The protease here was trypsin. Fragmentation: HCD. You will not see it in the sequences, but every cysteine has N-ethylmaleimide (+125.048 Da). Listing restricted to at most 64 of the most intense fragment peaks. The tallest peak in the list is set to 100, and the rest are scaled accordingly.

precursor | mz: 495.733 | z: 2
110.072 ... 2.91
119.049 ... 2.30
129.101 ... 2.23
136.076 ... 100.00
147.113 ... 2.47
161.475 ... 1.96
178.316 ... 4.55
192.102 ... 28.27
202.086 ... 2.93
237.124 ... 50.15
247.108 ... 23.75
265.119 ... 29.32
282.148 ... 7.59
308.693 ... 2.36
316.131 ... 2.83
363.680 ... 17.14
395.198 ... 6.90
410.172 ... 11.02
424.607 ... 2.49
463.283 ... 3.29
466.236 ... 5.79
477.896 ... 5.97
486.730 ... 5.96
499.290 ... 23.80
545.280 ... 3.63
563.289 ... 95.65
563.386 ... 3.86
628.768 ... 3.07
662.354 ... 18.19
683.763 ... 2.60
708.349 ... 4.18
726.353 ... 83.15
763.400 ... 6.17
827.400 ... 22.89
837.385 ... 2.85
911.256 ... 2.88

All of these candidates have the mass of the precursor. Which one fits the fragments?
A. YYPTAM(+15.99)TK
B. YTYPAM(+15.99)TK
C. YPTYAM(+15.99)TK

YTYPAM(+15.99)TK, choice B. For the b and y ions, the match counts are 4 for A, 9 for B and 4 for C.

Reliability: 99%
Matched peaks:
ion	m/z
y1-H2O	129.101
Imm-Y	136.076
y1	147.113
a2	237.124
b2-H2O	247.108
b2	265.119
y5(2+)	282.148
y6(2+)	363.680
y3	395.198
b3-H2O	410.172
y4	466.236
precursor-H2O(2+)	486.730
y5-CH4SO	499.290
y5-H2O	545.280
y5	563.289
y6-CH4SO	662.354
y6-H2O	708.349
y6	726.353
y7-CH4SO	763.400
y7	827.400